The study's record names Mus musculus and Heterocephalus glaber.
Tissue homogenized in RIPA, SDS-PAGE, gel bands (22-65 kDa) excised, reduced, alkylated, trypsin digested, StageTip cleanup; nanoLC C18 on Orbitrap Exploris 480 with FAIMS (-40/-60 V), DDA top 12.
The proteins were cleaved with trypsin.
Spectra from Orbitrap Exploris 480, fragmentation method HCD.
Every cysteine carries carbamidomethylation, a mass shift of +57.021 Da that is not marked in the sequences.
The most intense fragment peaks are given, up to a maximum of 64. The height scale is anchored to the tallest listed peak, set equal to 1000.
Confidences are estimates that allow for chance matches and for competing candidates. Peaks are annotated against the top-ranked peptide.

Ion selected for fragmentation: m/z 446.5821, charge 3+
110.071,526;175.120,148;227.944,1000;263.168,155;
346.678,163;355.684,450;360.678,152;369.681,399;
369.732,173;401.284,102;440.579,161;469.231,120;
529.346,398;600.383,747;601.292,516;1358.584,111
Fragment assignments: y1 175.12, y3 401.28, y4 529.35, y5 600.38, b5 601.29, b6^2 369.68, b8^2 469.23, b6-H2O^2 360.68, p-H2O^3 440.58, Imm-H 110.07
Candidate peptides:
1) RLESN(deam)HAQLLR: very likely, 95%
PTMs: deamidation on N5
Monoisotopic mass: 1336.7211 Da
Intensity explained: 61%
Bonds covered: 5 of 10
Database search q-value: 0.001
Order not fixed by the main ion series: R1-N5